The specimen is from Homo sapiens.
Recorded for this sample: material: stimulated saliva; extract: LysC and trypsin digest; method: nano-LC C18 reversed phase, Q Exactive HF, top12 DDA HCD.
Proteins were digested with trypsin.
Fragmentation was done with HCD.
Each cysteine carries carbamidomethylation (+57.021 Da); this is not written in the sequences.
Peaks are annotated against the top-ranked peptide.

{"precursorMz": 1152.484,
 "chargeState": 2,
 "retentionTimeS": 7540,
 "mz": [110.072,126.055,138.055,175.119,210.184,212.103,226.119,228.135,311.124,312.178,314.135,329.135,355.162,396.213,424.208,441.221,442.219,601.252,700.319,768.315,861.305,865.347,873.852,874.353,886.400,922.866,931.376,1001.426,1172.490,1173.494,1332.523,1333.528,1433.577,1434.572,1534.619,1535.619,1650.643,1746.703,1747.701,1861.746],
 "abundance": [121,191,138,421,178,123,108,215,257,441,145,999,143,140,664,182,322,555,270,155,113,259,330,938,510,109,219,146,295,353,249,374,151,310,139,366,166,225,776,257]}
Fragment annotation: y(4) at 601.252; y(6) at 886.400; y(2) at 312.178; y(1) at 175.119; y(10) isotope at 1333.528; y(9) isotope at 1173.494; y(14)++ at 873.852; y(9) at 1172.490; y(5) at 700.319; y(14)-NH3++ at 865.347; y(10) at 1332.523; y(14) at 1746.703; y(3) at 441.221; y(11) at 1433.577; y(7) at 1001.426; PDT internal at 314.135; y(12) at 1534.619; H immonium at 110.072
Candidate peptides:
* EVTIN(deam)PDTTCGNDWVCEHR, probability 65%
* EVTINPDTTCGN(deam)DWVCEHR, probability 30%
Same sequence; the site is what is uncertain.
Observed mass: 2302.953 Da